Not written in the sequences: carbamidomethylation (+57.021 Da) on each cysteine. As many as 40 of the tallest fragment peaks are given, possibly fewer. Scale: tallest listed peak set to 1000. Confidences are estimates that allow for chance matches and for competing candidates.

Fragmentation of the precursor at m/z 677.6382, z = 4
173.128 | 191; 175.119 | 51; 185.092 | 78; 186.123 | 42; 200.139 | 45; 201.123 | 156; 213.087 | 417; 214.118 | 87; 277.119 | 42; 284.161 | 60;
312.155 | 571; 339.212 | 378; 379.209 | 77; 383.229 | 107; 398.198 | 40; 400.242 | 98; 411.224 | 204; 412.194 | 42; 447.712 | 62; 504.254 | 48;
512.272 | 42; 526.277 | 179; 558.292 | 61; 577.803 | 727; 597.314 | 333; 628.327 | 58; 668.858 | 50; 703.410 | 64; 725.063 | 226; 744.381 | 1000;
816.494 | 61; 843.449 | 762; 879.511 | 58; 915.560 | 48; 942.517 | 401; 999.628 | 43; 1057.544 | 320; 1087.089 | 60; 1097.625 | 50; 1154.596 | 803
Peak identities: no assignments
Sequence: none found
Neutral mass: 2706.524 Da

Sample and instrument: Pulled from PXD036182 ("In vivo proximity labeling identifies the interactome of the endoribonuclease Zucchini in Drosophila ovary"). Source organism: Drosophila melanogaster. Sample conditions: material: ovary; genotype: transgenic Zucchini-TurboID; treatment: bait: Zucchini-TurboID; extract: streptavidin-enriched biotinylated peptides. Enzyme: trypsin. Instrument: Orbitrap Eclipse, HCD.